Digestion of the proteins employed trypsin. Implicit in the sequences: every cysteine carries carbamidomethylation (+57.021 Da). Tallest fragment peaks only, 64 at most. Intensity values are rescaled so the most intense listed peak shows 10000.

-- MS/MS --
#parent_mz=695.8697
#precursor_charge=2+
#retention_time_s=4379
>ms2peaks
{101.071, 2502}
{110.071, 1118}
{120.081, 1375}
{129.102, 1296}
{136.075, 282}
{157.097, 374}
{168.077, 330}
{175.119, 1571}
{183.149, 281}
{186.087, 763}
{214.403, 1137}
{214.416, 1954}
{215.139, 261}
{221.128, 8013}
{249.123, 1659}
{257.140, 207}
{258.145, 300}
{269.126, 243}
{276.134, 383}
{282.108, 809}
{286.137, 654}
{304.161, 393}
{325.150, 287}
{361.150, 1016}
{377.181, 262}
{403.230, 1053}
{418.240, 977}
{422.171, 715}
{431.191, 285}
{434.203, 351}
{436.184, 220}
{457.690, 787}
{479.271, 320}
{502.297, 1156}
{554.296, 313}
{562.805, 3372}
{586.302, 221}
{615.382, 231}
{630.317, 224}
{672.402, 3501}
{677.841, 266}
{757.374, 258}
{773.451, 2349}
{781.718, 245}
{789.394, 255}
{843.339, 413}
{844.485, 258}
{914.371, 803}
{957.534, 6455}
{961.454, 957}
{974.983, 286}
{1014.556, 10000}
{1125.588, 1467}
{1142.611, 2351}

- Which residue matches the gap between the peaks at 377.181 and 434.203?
  Spacing 57.022 -> glycine (G), residue mass 57.021.

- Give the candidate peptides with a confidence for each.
  #1 TFQGP[+15.9949]ATGIVVER, 90%

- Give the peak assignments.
  101.071	imm Q
120.081	imm F
175.119	y1
186.087	int QG
221.128	a2
249.123	b2
276.134	int FQ
286.137	int P[+15.9949]AT
304.161	y2
377.181	b3
403.230	y3
434.203	b4
479.271	y9^2+
502.297	y4
562.805	y11-H2O^2+
615.382	y5
672.402	y6
773.451	y7
844.485	y8
957.534	y9
1014.556	y10
1125.588	y11-NH3
1142.611	y11

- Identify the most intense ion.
  The annotation at m/z 1014.556 is y10, which stands for the last 10 residues (GPATGIVVER), charge 1+.